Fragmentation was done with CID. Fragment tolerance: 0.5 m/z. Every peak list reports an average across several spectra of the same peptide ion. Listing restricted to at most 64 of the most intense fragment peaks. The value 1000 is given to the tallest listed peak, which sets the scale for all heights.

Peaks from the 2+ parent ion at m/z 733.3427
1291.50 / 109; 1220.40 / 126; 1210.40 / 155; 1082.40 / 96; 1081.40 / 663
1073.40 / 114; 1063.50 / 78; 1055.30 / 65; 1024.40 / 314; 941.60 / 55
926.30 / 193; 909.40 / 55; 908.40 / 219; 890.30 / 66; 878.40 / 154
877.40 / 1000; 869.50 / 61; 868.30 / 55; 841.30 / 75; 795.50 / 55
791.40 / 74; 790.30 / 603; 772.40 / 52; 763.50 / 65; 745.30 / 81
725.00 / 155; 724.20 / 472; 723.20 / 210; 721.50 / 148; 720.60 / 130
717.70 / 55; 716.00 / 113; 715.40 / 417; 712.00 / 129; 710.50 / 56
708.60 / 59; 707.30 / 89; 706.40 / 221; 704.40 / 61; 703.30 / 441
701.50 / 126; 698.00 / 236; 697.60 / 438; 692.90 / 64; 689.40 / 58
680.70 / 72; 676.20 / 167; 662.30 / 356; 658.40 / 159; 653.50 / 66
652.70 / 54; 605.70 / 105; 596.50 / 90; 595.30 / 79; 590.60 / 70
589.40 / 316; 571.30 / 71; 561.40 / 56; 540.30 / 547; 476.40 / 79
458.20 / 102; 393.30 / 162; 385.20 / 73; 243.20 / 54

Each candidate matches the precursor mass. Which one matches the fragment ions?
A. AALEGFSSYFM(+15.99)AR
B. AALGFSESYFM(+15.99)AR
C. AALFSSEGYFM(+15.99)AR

Answer: A (AALEGFSSYFM(+15.99)AR). Matched ions (b and y): 19 for A, 14 for B and 14 for C.

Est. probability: 0.99
Identified fragments: b4 (385.20), y3 (393.30), y4 (540.30), b6-18 (571.30), b6 (589.40), b6 isotope (590.60), y10^2+ (605.70), b7-18 (658.40), y11^2+ (662.30), b7 (676.20), y12^2+ (697.60), y5 (703.30), y5 isotope (704.40), precursor-18^2+ (724.20), b8-18 (745.30), b8 (763.50), y6-18 (772.40), y6 (790.30), y6 isotope (791.40), y7 (877.40), y7 isotope (878.40), b9-18 (908.40), b9-18 isotope (909.40), b9 (926.30), y8 (1024.40), b10-18 (1055.30), y9-18 (1063.50), b10 (1073.40), y9 (1081.40), y9 isotope (1082.40), y10 (1210.40), b11 (1220.40), b12 (1291.50)